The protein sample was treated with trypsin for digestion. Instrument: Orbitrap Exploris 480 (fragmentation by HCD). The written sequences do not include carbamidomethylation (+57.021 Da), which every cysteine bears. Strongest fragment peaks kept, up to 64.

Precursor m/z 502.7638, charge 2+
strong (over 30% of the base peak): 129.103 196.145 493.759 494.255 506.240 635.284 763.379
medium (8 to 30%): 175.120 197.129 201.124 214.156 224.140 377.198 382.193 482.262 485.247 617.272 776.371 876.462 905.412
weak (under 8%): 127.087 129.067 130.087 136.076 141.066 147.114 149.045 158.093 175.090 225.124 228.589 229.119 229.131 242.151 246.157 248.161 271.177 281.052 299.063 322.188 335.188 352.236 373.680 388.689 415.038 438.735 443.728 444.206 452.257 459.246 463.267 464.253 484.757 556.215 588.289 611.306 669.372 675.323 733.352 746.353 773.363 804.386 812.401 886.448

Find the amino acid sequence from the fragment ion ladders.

The precursor ion at m/z 502.7638 carries charge 2+, so its neutral mass is 1003.513 Da.

y series, C-terminal end first, starting from the mass of water plus a proton (19.018):
y1 175.120: +156.102 = R
y2 246.157: +71.037 = A
y3 377.198: +131.041 = M
y4 506.240: +129.042 = E
y5 635.284: +129.044 = E
y6 763.379: +128.095 = K
y7 876.462: +113.083 = L/I
MH+ - last y ion: 128.06 = Q

Peptide match QLKEEMAR; calc. mass 1003.512 Da. The steps do not tell L from I, so the letters chosen there are not shown by the ladders.

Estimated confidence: confident
Ion assignments: 175.120 -> y1, 246.157 -> y2, 377.198 -> y3, 506.240 -> y4, 635.284 -> y5, 763.379 -> y6, 382.193 -> y6^2, 876.462 -> y7, 438.735 -> y7^2, 242.151 -> b2, 158.093 -> y1-NH3, 229.131 -> y2-NH3, 617.272 -> y5-H2O, 746.353 -> y6-NH3, 373.680 -> y6-NH3^2, 224.140 -> b2-H2O, 225.124 -> b2-NH3, 352.236 -> b3-H2O, 482.262 -> b4-NH3, 611.306 -> b5-NH3, 812.401 -> b7-H2O, 214.156 -> a2, 493.759 -> prec-H2O^2, 494.255 -> prec-NH3^2